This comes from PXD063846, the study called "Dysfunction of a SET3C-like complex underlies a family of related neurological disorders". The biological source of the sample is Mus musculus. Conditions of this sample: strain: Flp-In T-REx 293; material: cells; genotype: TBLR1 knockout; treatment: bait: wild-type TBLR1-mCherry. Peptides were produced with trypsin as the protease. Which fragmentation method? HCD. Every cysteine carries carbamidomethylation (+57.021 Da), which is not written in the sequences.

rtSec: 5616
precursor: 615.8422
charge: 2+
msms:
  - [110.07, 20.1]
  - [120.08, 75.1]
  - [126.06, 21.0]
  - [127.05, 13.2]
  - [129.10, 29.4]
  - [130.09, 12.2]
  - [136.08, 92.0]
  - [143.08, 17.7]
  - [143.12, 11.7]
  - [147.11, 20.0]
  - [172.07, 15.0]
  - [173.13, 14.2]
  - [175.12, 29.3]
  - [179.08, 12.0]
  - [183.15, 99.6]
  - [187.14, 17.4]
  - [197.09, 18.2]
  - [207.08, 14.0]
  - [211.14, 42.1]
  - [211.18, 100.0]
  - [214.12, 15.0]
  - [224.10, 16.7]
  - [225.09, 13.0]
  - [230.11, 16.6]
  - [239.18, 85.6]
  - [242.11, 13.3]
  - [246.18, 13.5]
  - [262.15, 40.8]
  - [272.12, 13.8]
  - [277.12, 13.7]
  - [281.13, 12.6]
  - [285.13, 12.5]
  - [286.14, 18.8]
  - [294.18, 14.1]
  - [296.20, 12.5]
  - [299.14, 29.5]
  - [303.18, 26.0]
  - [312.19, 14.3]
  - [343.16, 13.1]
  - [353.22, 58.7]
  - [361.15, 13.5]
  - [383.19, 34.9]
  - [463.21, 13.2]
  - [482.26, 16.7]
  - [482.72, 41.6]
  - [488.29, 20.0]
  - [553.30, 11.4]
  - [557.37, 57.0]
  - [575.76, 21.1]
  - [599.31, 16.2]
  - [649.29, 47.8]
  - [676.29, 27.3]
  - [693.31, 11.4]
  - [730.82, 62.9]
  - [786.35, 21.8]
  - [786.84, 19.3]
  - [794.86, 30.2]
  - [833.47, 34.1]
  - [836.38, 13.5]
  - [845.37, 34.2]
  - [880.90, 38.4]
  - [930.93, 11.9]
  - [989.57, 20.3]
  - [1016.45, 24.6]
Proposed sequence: [Acetyl]-QAGVFEPTIVK - 35%
Neutral mass: 1229.670 Da
Labelled peaks: 147.11 [y1] | 246.18 [y2] | 557.37 [y5] | 833.47 [y7] | 989.57 [y9] | 242.11 [b2] | 299.14 [b3] | 129.10 [y1-18] | 130.09 [y1-17] | 224.10 [b2-18] | 225.09 [b2-17] | 281.13 [b3-18] | 143.08 [a1] | 214.12 [a2] | 120.08 [immonium F]